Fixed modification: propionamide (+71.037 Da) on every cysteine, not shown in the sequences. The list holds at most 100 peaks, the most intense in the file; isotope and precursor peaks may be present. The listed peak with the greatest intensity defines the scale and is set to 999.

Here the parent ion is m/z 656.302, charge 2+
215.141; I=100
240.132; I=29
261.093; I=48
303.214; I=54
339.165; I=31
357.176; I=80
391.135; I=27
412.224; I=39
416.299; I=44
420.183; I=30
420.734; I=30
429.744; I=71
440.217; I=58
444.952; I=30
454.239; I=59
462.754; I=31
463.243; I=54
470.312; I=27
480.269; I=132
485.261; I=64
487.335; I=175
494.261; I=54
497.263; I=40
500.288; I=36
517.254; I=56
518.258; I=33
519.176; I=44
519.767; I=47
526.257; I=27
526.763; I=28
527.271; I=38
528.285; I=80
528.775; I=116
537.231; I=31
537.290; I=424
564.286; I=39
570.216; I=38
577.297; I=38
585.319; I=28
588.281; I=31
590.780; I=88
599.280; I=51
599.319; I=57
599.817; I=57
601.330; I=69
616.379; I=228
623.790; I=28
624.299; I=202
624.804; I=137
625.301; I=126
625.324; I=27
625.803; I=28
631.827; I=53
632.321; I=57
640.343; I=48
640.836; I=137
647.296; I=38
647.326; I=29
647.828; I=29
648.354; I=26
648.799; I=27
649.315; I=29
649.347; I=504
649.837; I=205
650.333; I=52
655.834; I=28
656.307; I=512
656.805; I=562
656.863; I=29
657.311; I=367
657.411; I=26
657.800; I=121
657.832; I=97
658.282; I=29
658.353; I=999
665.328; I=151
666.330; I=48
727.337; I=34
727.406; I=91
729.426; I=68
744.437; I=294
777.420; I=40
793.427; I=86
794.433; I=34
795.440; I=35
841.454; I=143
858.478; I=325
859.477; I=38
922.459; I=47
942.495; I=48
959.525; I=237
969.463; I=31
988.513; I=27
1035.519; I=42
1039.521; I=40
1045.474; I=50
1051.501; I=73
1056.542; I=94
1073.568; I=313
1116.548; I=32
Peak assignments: 564.286: y(4), 665.328: y(5), 793.427: y(6), 922.459: y(7), 1051.501: y(8), 526.257: y(8)(2+), 590.780: y(9)(2+), 261.093: b(2), 519.176: b(4), 601.330: y(5)-CH4SO, 647.326: y(5)-H2O, 729.426: y(6)-CH4SO, 494.261: y(8)-CH4SO(2+), 517.254: y(8)-H2O(2+), 1116.548: y(9)-CH4SO, 624.299: precursor-CH4SO(2+), 647.296: precursor-H2O(2+), 526.763: y(8)(2+) 13C, 624.804: precursor-CH4SO(2+) 13C, 625.301: precursor-CH4SO(2+) 13C2, 625.803: precursor-CH4SO(2+) 13C3, 666.330: y(5) 13C, 794.433: y(6) 13C, 795.440: y(6) 13C2
Likeliest peptide: MEEEKTEM(+15.99)IR
Certainty: 0.85
Alternatives: -
Modifications: oxidation on M8
Share of listed intensity explained: 16%
Neutral mass: 1310.589 Da
Cleavage: one end was not made by the enzyme
Residues whose order the peaks leave open: E7-R10

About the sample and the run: Source species: Homo sapiens. Sample details: material: cerebral cortex; clinical group: chronic traumatic encephalopathy; extract: sarkosyl-insoluble fraction. Proteins were subjected to digestion with trypsin. Source instrument: timsTOF Pro.